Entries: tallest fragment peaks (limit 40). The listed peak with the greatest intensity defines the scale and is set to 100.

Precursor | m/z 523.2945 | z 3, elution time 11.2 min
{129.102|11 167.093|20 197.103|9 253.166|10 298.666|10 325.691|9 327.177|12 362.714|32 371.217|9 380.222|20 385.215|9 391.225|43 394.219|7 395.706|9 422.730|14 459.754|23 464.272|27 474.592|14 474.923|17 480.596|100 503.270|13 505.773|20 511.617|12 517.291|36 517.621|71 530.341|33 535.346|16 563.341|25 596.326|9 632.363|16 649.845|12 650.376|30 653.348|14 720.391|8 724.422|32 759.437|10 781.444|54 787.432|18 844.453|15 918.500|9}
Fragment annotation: 129.102 is y1-H2O+; 253.166 is b2-NH3+; 325.691 is b6++; 362.714 is y6++; 385.215 is b7-H2O++; 391.225 is y7++; 394.219 is b7++; 422.730 is b8++; 459.754 is y8++; 464.272 is b4+; 503.270 is y9++; 517.291 is parent-H2O+++; 517.621 is parent-NH3+++; 530.341 is y5+; 535.346 is a5+; 563.341 is b5+; 632.363 is b6-H2O+; 649.845 is y12++; 650.376 is b6+; 724.422 is y6+; 759.437 is a7+; 781.444 is y7+; 787.432 is b7+; 844.453 is b8+; 918.500 is y8+
Rank 1: LRGHVSHGH(cam)GRIGK
How sure: 0.75
Observed mass: 1566.862 Da

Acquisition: The sample material stems from Trichoplusia ni. Sample details: strain: High Five cells; material: purified recombinant human UBR4/KCMF1/CALM1 complex with copurified insect proteins; extract: HisTrap affinity and size-exclusion purification. Proteolysis: trypsin. The peptide ions were fragmented by HCD; the mass spectrometer was Orbitrap Exploris 480.